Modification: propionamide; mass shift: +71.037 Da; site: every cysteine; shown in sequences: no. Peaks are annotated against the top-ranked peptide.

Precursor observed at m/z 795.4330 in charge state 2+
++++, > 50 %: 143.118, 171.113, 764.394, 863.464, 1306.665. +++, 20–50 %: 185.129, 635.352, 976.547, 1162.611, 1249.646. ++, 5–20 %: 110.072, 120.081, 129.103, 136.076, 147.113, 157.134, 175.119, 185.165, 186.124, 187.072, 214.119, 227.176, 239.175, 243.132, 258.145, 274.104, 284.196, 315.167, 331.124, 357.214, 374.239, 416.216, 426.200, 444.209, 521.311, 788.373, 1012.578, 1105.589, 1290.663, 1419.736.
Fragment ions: imm. F = 120.081, y_1-H2O = 129.103, a_2 = 143.118, y_1 = 147.113, b_2 = 171.113, internal GE = 187.072, internal EI = 243.132, internal LGS = 258.145, internal SGE = 274.104, b_3 = 284.196, internal LGSG = 315.167, internal GSGE = 331.124, y_3-NH3 = 357.214, y_3 = 374.239, y_4 = 521.311, y_5 = 635.352, y_6 = 764.394, y_7 = 863.464, y_8 = 976.547, y_9 = 1105.589, y_10 = 1162.611, y_11 = 1249.646, y_12 = 1306.665
Leading candidate: AVLGSGEIVENFNLK (very strong)
Calculated monoisotopic mass: 1588.8461 Da; Precursor mass error: +3.4 ppm; Bonds covered: 12 of 14; Observed mass: 1588.851 Da

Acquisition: The proteins had been digested by trypsin. Data acquired on Q Exactive.